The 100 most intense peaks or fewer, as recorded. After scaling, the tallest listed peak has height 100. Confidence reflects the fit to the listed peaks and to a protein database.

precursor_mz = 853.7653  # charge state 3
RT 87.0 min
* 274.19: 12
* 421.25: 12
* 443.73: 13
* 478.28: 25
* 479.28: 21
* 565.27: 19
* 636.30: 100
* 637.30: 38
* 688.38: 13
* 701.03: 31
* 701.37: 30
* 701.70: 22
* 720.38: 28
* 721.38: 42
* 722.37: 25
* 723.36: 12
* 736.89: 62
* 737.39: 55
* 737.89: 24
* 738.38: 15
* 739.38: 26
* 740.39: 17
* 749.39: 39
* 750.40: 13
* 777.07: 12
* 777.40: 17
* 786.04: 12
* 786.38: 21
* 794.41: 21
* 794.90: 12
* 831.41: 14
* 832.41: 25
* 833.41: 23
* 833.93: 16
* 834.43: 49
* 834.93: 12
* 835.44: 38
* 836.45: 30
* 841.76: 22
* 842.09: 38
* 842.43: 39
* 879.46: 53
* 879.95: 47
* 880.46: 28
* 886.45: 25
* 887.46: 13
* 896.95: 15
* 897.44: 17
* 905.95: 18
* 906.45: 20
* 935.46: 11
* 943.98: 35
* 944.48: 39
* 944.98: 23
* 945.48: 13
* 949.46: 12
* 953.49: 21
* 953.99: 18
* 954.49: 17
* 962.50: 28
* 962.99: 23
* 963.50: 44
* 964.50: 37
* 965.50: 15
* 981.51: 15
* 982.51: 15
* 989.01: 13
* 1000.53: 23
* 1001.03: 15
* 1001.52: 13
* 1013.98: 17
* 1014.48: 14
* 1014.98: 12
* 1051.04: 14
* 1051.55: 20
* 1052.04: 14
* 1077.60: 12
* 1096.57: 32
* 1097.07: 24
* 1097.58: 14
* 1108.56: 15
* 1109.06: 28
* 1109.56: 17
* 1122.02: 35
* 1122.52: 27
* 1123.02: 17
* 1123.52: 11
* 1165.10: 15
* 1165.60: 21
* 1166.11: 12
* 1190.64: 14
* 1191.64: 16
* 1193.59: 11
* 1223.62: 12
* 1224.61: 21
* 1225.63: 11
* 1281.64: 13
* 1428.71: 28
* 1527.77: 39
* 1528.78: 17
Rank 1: ETLDTLQ[Deamidated]GLDRGPYLHLAFGGER (confidence 99%)
Calculated mass: 2558.2765 Da
Precursor mass error: -1.0 ppm
Backbone bonds with an ion: 12 of 22
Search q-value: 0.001
Neutral mass: 2558.274 Da
Peak annotations: 443.73 y8 2+; 565.27 y5; 736.89 y13 2+; 737.39 y13 2+ isotope; 737.89 y13 2+ 2nd isotope; 749.39 y7; 750.40 y7 isotope; 777.07 y21 3+; 777.40 y21 3+ isotope; 794.41 y14 2+; 794.90 y14 2+ isotope; 879.46 y16 2+; 879.95 y16 2+ isotope; 880.46 y16 2+ 2nd isotope; 886.45 y8; 887.46 y8 isotope; 896.95 b16-H2O 2+; 897.44 b16-H2O 2+ isotope; 905.95 b16 2+; 906.45 b16 2+ isotope; 935.46 y17-NH3 2+; 943.98 y17 2+; 944.48 y17 2+ isotope; 944.98 y17 2+ 2nd isotope; 945.48 y17 2+ 3rd isotope; 953.49 b17-H2O 2+; 953.99 b17-H2O 2+ isotope; 954.49 b17-H2O 2+ 2nd isotope; 962.50 b17 2+; 962.99 b17 2+ isotope; 963.50 b17 2+ 2nd isotope; 982.51 y9-NH3; 989.01 b18-H2O 2+; 1000.53 y18 2+; 1001.03 y18 2+ isotope; 1001.52 y18 2+ 2nd isotope; 1051.04 y19 2+; 1051.55 y19 2+ isotope; 1052.04 y19 2+ 2nd isotope; 1108.56 y20 2+; 1109.06 y20 2+ isotope; 1109.56 y20 2+ 2nd isotope; 1165.10 y21 2+; 1165.60 y21 2+ isotope; 1166.11 y21 2+ 2nd isotope

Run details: Digestion of the proteins employed trypsin. Spectra from LTQ Orbitrap Velos, fragmentation method CID.